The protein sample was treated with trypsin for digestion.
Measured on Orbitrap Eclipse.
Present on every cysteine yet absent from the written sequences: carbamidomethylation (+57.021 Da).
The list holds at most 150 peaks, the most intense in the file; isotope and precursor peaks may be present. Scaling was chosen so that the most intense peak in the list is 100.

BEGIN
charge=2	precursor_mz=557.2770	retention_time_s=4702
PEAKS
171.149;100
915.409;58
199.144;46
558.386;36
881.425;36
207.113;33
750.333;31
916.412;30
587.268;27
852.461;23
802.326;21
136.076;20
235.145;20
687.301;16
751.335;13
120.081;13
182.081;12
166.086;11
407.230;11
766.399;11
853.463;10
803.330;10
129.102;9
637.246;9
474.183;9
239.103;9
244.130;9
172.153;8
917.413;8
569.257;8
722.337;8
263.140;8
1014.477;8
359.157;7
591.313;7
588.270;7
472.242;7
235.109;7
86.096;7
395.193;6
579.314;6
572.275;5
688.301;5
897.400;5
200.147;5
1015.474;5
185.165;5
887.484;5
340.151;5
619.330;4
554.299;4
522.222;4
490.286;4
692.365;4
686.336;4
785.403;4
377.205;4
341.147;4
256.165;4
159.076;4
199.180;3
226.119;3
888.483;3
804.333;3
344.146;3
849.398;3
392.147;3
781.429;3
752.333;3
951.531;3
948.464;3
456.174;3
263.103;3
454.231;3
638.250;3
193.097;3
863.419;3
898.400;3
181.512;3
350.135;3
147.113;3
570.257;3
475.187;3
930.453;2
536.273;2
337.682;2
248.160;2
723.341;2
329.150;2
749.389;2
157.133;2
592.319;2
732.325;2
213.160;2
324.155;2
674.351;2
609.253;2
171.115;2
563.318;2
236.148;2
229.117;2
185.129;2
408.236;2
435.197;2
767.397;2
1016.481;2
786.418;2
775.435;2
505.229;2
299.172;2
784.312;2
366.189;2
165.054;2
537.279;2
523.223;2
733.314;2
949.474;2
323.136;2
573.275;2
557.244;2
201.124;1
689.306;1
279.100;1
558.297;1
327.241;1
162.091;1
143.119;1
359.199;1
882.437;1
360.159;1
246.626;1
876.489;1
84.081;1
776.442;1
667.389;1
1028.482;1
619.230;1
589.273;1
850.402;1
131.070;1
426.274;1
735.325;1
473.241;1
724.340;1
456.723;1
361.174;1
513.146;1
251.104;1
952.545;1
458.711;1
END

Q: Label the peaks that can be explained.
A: 84.081: imm. K-NH3; 86.096: imm. L/I; 120.081: imm. F; 136.076: imm. Y; 166.086: y1; 171.149: a2; 172.153: a2 iso1; 185.165: int VL-CO; 199.144: b2; 200.147: b2 iso1; 201.124: int LD-CO; 213.160: int VL; 229.117: int LD; 244.130: int DK; 251.104: int DY-CO; 279.100: int DY; 329.150: y2; 344.146: int LDD; 359.157: int DDK; 360.159: int DDK iso1; 472.242: int LDDK; 473.241: int LDDK iso1; 474.183: int DDKD; 475.187: int DDKD iso1; 522.222: int DKDY; 523.223: int DKDY iso1; 572.275: y4; 573.275: y4 iso1; 687.301: y5; 688.301: y5 iso1; 689.306: y5 iso2; 784.312: y6-H2O; 785.403: b7; 802.326: y6; 803.330: y6 iso1; 804.333: y6 iso2; 897.400: y7-H2O; 898.400: y7-H2O iso1; 915.409: y7; 916.412: y7 iso1; 917.413: y7 iso2; 930.453: b8-H2O; 948.464: b8; 949.474: b8 iso1; 1014.477: y8; 1015.474: y8 iso1; 1016.481: y8 iso2

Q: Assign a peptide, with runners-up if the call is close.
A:
1) VVLDDKDYF (prob. 99%)

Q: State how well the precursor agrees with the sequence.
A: The theoretical m/z is 557.2768, which gives an error of +0.4 ppm.

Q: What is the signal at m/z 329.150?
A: m/z 329.150 represents y2, namely the last 2 residues (YF), charge 1+.

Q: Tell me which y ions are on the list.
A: y1, y2, y4, y5, y6, y7 and y8.

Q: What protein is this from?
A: 10 kDa heat shock protein, mitochondrial (HSPE1, P61604), residues 81 to 89.